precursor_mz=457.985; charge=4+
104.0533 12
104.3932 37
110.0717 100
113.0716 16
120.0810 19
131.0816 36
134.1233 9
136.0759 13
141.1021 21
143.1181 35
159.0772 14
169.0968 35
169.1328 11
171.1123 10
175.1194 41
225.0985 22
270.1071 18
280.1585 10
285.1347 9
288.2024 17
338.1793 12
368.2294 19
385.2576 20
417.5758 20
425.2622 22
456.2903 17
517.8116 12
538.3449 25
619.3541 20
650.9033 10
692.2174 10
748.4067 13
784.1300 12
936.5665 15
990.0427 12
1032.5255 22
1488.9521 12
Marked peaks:
175.1194: y1
288.2024: y2
385.2576: y3
456.2903: y4
619.3541: y5
748.4067: y6
1032.5255: y8
159.0772: b2
368.2294: y3-17
131.0816: a2
141.1021: AP-28 internal
143.1181: GL-28 internal
169.0968: AP internal
171.1123: GL internal
225.0985: SH internal
285.1347: FH internal
104.0533: immonium M
110.0717: immonium H
120.0810: immonium F
136.0759: immonium Y
Putative peptide: GTGLMSHIFHEYAPLR (prob. 0.99)
Modifications: none; Calculated monoisotopic mass: 1827.9090 Da; Explained intensity: 65%; Backbone bonds with an ion: 8 of 15; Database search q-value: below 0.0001; Stretches of unproven order: G1-T2, G3-I8, F9-H10

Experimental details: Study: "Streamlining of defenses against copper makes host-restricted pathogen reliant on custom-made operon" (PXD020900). The material is from Bordetella bronchiseptica. Sample conditions: material: cells; medium: Stainer-Scholte medium. Proteolytic enzyme: trypsin. Instrument used: Q Exactive.